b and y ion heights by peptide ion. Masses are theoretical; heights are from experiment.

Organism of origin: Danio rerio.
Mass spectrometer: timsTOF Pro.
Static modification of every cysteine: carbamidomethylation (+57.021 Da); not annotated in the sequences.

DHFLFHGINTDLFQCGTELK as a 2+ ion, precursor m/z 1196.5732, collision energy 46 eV
* 797.373; 999 = b(6)
* 707.339; 948 = y(6)
* 660.314; 880 = b(5)
* 982.466; 863 = y(8)
* 400.162; 796 = b(3)
* 260.197; 694 = y(2)
* 967.478; 626 = b(8)
* 835.398; 423 = y(7)
* 1297.596; 406 = b(11)
* 547.309; 390 = y(5)
* 854.394; 390 = b(7)
* 1425.668; 169 = y(12)
* 513.246; 152 = b(4)
* 1095.550; 152 = y(9)

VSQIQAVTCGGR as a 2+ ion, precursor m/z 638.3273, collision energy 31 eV
* 848.404; 999 = y(8)
* 550.240; 826 = y(5)
* 720.346; 612 = y(7)
* 627.346; 554 = b(6)
* 449.193; 549 = y(4)
* 649.309; 399 = y(6)
* 232.140; 312 = y(2)
* 315.166; 312 = b(3)
* 961.488; 289 = y(9)
* 1176.579; 248 = y(11)
* 428.250; 219 = b(4)
* 289.162; 81 = y(3)
* 1089.547; 81 = y(10)
* 556.309; 52 = b(5)
* 726.414; 52 = b(7)
* 827.462; 52 = b(8)

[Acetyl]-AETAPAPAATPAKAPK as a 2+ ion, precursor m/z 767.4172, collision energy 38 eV
* 315.203; 999 = y(3)
* 415.182; 617 = b(4)
* 243.098; 563 = b(2)
* 344.145; 531 = b(3)
* 611.388; 521 = y(6)
* 583.272; 404 = b(6)
* 783.472; 351 = y(8)
* 443.298; 319 = y(4)
* 512.235; 287 = b(5)
* 1022.599; 266 = y(11)
* 712.435; 213 = y(7)
* 951.562; 213 = y(10)
* 854.509; 96 = y(9)
* 1119.652; 96 = y(12)

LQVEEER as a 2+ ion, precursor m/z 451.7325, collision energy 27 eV
* 433.204; 999 = y(3)
* 304.162; 581 = y(2)
* 562.247; 510 = y(4)
* 242.150; 479 = b(2)
* 789.374; 418 = y(6)
* 661.315; 398 = y(5)
* 599.304; 387 = b(5)
* 341.218; 204 = b(3)

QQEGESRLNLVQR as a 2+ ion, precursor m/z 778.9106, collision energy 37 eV
* 629.373; 999 = y(5)
* 402.246; 916 = y(3)
* 572.231; 728 = b(5)
* 443.188; 458 = b(4)
* 303.178; 416 = y(2)
* 815.364; 395 = b(7)
* 1382.702; 187 = b(12)

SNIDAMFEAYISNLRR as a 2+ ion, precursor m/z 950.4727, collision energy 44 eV
* 315.166; 999 = b(3)
* 430.193; 732 = b(4)
* 979.419; 732 = b(9)
* 992.564; 674 = y(8)
* 758.463; 581 = y(6)
* 921.526; 500 = y(7)
* 779.339; 476 = b(7)
* 645.379; 430 = y(5)
* 202.082; 418 = b(2)
* 1121.606; 395 = y(9)
* 1585.779; 314 = y(13)
* 501.230; 290 = b(5)
* 908.382; 290 = b(8)
* 632.271; 279 = b(6)
* 331.220; 267 = y(2)

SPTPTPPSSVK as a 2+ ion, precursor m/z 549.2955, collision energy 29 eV
* 614.351; 999 = y(6)
* 517.298; 772 = y(5)
* 383.193; 659 = b(4)
* 715.398; 590 = y(7)
* 286.140; 534 = b(3)
* 765.378; 500 = b(8)
* 913.499; 488 = y(9)
* 812.451; 443 = y(8)
* 420.245; 295 = y(4)
* 185.092; 272 = b(2)
* 951.478; 238 = b(10)
* 852.410; 227 = b(9)
* 484.240; 216 = b(5)
* 581.293; 204 = b(6)
* 333.213; 102 = y(3)

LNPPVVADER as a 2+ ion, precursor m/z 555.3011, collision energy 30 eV
* 785.415; 999 = y(7)
* 419.188; 870 = y(3)
* 688.362; 838 = y(6)
* 589.294; 537 = y(5)
* 490.226; 473 = y(4)
* 228.134; 419 = b(2)
* 304.162; 408 = y(2)
* 935.483; 365 = b(9)
* 882.468; 258 = y(8)
* 620.377; 236 = b(6)

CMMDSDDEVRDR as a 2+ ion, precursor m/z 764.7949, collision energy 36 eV
* 740.205; 999 = b(6)
* 538.146; 726 = b(4)
* 290.146; 711 = y(2)
* 423.119; 666 = b(3)
* 292.078; 484 = b(2)
* 1354.471; 469 = b(11)
* 545.315; 394 = y(4)
* 991.444; 348 = y(8)
* 674.358; 318 = y(5)
* 855.232; 303 = b(7)
* 789.385; 212 = y(6)
* 625.178; 151 = b(5)
* 1237.511; 151 = y(10)
* 904.412; 136 = y(7)